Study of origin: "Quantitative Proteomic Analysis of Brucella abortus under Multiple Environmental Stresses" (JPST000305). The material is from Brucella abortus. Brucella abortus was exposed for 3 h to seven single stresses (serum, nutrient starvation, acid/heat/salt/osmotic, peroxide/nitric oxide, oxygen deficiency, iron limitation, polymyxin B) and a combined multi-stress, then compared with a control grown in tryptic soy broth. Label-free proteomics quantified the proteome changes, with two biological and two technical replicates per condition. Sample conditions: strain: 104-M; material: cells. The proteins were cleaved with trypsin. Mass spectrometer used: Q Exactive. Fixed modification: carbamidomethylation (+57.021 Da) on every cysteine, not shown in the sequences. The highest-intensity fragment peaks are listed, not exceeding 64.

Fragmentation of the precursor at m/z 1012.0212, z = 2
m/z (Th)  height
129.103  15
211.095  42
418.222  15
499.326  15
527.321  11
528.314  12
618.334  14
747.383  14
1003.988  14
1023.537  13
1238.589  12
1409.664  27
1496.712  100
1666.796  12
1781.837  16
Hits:
- KLDAVSGNQSYIETVWGR | 90%
Modifications: none | Monoisotopic mass: 2022.0171 Da | Matched intensity: 71% | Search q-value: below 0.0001 | Protein: Cell cycle response regulator CtrA (ctrA, Q9ZHS1) | Position in protein: 200-217 | Organism: Brucella abortus
Peak assignments: 1496.71 [y13] | 1409.66 [y12] | 1781.84 [y16] | 499.33 [a5] | 418.22 [y3] | 747.38 [y6] | 618.33 [y5] | 1023.54 [y8] | 1666.80 [y15] | 527.32 [b5]